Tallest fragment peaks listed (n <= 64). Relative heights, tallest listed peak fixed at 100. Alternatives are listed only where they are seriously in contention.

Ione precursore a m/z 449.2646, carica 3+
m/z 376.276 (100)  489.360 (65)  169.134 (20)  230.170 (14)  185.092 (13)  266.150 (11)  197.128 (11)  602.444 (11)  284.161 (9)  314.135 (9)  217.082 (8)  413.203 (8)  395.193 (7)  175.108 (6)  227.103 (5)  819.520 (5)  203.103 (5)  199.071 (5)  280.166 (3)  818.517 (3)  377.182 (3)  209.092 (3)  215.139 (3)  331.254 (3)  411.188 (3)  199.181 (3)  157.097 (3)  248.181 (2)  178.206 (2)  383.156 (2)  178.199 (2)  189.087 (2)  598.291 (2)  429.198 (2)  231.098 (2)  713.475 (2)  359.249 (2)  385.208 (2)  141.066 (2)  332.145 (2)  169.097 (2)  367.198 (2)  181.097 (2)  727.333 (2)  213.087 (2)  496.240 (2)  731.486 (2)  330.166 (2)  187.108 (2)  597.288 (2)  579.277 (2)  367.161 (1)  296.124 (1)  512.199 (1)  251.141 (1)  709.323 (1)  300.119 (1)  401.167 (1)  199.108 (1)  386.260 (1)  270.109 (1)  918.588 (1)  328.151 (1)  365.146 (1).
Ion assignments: 376.276 -> y1 +K(tmt) | 489.360 -> y2 +L | 602.444 -> y3 +L | 731.486 -> y4 +E | 818.517 -> y5 +S | 203.103 -> b2 +TT | 332.145 -> b3 +E | 429.198 -> b4 +P | 359.249 -> y1-NH3 | 713.475 -> y4-H2O | 185.092 -> b2-H2O | 314.135 -> b3-H2O | 411.188 -> b4-H2O | 597.288 -> b6-H2O | 175.108 -> a2 | 169.097 -> int VS-H2O | 169.134 -> int PV-CO | 187.108 -> int VS | 189.087 -> int SE-CO | 197.128 -> int PV | 199.071 -> int SE-H2O | 199.108 -> int EP-CO | 209.092 -> int EP-H2O | 213.087 -> int TE-H2O | 217.082 -> int SE | 227.103 -> int EP | 231.098 -> int TE | 266.150 -> int PVS-H2O | 284.161 -> int PVS | 328.151 -> int TEP | 330.166 -> int SEL | 413.203 -> int EPVS | 230.170 -> tag ion
Interpretation: TTEPVSELLK(tmt)
Match probability: 99%
Modified residues: a TMT 6/10/11-plex tag on K10 | Monoisotopic mass: 1344.7703 Da | Error: +1.2 ppm | Explained intensity: 83% | Bonds covered: 8 of 9 | Taxon: Mus musculus | Measured neutral mass: 1344.772 Da | Stretches of unproven order: none

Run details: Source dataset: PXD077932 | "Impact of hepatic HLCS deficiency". The sample material stems from Mus musculus. Experimental condition: run type: fraction series; material: liver; genotype: Hlcs floxed; time: 24 h fasted; tmt mix: eGFP-injected control and iCre-injected Hlcs liver knockout; fraction: 22. Cleavage enzyme: trypsin. Acquired on Orbitrap Fusion Lumos with HCD.